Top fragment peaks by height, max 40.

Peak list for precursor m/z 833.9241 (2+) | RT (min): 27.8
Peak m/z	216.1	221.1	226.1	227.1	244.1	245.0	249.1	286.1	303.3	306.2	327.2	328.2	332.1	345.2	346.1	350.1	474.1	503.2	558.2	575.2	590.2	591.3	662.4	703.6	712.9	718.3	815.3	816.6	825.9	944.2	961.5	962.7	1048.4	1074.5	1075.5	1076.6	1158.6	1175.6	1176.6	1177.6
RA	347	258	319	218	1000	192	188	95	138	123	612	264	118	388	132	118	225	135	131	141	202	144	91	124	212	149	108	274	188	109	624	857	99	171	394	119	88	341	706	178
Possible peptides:
1. NETFTIENQSSIRK (0.99)
Modifications: none; Monoisotopic mass: 1665.8322 Da; Backbone bonds with an ion: 9 of 13; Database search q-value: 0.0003; Protein: Minor extracellular protease Vpr (vpr, P29141); Protein positions: 620-633; Neutral mass: 1665.834 Da
Fragment ions: b2 244.1 | y8 961.5 | b3-H2O 327.2 | b3 345.2 | a2 216.1 | y10 1175.6 | b2-H2O 226.1 | y12 2+ 712.9 | y5 590.2 | y9 1074.5 | y6 718.3 | b5-H2O 575.2 | y2 303.3 | y4 503.2 | y2-NH3 286.1 | y10-NH3 1158.6

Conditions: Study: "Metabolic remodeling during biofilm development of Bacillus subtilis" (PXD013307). organism=Bacillus subtilis subsp. subtilis NCIB 3610 = ATCC 6051 = DSM 10. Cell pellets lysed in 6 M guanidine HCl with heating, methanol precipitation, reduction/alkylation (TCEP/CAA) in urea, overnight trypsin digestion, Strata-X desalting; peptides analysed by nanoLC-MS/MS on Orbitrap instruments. Experimental condition: strain: NCIB 3610; material: pellicle biofilm cells; time: 28 h. For digestion, trypsin was used. Fragmentation used: HCD. Expect fragment mass errors of up to 0.5 m/z.